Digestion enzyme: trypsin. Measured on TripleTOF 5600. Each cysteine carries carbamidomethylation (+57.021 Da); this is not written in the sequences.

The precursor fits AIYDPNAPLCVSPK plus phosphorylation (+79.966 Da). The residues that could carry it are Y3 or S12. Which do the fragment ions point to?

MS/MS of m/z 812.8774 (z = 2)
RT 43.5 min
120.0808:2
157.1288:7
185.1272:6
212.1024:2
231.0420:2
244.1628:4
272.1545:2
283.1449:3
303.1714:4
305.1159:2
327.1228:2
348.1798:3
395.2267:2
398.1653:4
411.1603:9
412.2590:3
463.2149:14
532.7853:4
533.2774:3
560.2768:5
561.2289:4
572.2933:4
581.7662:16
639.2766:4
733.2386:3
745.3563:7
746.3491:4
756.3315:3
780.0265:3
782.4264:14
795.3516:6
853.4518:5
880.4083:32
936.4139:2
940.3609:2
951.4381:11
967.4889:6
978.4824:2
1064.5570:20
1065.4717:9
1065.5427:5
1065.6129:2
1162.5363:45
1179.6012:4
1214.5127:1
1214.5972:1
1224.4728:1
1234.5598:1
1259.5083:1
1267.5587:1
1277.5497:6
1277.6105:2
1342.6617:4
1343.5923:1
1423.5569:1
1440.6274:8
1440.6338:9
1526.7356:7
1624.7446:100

On the basis of y10²⁺ at 581.7662, y7 at 880.4083 and y10 at 1162.5363, the site that fits is S12, not Y3. The modified site is S12, giving AIYDPNAPLCVS(+79.97)PK.

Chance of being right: 99%
Ions assigned: y2 244.1628, y3 411.1603, y7 880.4083, y8 951.4381, y9 1065.4717, y10 1162.5363, y10²⁺ 581.7662, y11 1277.5497, y11²⁺ 639.2766, y12 1440.6274, b2 185.1272, b4 463.2149, b5 560.2768, b7 745.3563, b11 1214.5972, y4-H3PO4 412.2590, y5-H3PO4 572.2933, y7-H3PO4 782.4264, y8-H3PO4 853.4518, y9-H3PO4 967.4889, y10-H3PO4 1064.5570, y10-H3PO4²⁺ 532.7853, y11-H3PO4 1179.6012, y12-H3PO4 1342.6617, internal PN 212.1024, internal DPNA 398.1653